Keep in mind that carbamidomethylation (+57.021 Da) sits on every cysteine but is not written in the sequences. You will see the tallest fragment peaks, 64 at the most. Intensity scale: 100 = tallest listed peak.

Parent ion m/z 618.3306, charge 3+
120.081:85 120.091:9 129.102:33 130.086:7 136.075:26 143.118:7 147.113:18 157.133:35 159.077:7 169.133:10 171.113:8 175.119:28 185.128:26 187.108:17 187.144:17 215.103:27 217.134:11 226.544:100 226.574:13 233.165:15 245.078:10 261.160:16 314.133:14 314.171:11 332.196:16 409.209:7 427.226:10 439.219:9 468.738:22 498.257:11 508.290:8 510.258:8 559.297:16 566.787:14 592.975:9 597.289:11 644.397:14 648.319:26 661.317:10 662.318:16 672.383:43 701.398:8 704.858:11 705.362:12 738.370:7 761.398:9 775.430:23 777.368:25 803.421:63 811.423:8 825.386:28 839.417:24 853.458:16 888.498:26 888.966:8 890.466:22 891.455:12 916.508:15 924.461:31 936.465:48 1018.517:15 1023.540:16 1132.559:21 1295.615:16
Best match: ALFLLYNQLESEKER
ID confidence: 99%
Chemical formula: C84H133N21O26
Matched intensity: 28%
Cleavages seen: 9 of 14
Order not fixed by the main ion series: A1-L2, E10-E14
Peak annotations:
* 120.081 = imm F
* 136.075 = imm Y
* 157.133 = a2
* 175.119 = y1
* 185.128 = b2
* 332.196 = b3
* 566.787 = y9^2
* 704.858 = y11^2
* 705.362 = y11^2 13C
* 761.398 = y12^2
* 777.368 = y6
* 890.466 = y7
* 1018.517 = y8
* 1132.559 = y9
* 1295.615 = y10
Probably co-isolated: ARPAYLMLPTDLAYEK (3+, m/z 617.99): y1 147.113, y3 439.219, y4 510.258, b5 559.297, b6 672.383, y6 738.370, b7 803.421, y7 839.417, b8 916.508, y8 936.465

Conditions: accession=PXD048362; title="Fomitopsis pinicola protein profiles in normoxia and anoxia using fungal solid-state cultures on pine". Taxon: Fomitopsis pinicola. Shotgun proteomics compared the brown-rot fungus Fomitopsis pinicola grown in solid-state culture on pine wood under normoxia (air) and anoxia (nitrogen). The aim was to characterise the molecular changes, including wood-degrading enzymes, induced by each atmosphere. Digestion enzyme: trypsin. These spectra were measured on Orbitrap Exploris 480.